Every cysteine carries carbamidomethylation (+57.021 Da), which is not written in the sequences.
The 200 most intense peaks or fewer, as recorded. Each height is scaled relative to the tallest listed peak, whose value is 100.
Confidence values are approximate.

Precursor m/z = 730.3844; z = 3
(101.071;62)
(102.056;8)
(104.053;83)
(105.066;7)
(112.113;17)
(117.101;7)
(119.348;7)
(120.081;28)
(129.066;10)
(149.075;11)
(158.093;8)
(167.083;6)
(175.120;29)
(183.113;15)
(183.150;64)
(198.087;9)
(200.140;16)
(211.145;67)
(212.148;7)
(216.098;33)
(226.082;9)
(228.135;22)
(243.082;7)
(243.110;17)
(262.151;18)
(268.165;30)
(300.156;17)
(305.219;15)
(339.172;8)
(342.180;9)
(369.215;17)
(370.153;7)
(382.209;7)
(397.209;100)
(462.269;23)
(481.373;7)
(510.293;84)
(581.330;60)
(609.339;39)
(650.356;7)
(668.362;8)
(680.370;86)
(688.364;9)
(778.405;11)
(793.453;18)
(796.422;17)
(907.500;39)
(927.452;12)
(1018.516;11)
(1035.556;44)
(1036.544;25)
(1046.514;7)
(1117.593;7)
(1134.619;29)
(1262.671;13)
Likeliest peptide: (+26)-LAGELASQMQVQNIAFSLSR
Probability: 0.90
Other candidates: n/a
Calculated mass: 2188.1310 Da
Bonds covered: 17 of 19
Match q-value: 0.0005
Taxon: Cupriavidus necator
Neutral mass: 2188.131 Da
Residues the ladder does not order: L1-A2, S17-L18
Ions assigned: Imm-Q at 101.071; Imm-E at 102.056; Imm-M at 104.053; a1 at 112.113; Imm-F at 120.081; internal AG at 129.066; y1-NH3 at 158.093; y1 at 175.120; a2 at 183.150; internal SQ-H2O at 198.087; internal QV-CO at 200.140; b2 at 211.145; b2 isotope at 212.148; internal SQ at 216.098; internal QV at 228.135; internal QN at 243.110; y2 at 262.151; b3 at 268.165; internal GEL at 300.156; internal VQN at 342.180; a4 at 369.215; b4 at 397.209; y4 at 462.269; b5 at 510.293; b6 at 581.330; y5 at 609.339; b7-H2O at 650.356; b7 at 668.362; y6 at 680.370; y12-H2O++ at 688.364; b8-H2O at 778.405; y7 at 793.453; b8 at 796.422; y8 at 907.500; b9 at 927.452; y9-NH3 at 1018.516; y9 at 1035.556; y10-NH3 at 1117.593; y10 at 1134.619; y11 at 1262.671

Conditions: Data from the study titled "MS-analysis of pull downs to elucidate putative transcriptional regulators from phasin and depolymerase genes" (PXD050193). The sample under study is from Cupriavidus necator H16. The sample: strain: Re2058/pCB113 (derived from H16); material: promoter pull-down eluate from crude protein extract; medium: mineral salts medium with canola oil and urea; treatment: promoter DNA pull-down. Digested with trypsin. Data acquired on Q Exactive HF. Multiply charged fragments may be listed at their singly charged m/z, since the data were charge-deconvoluted.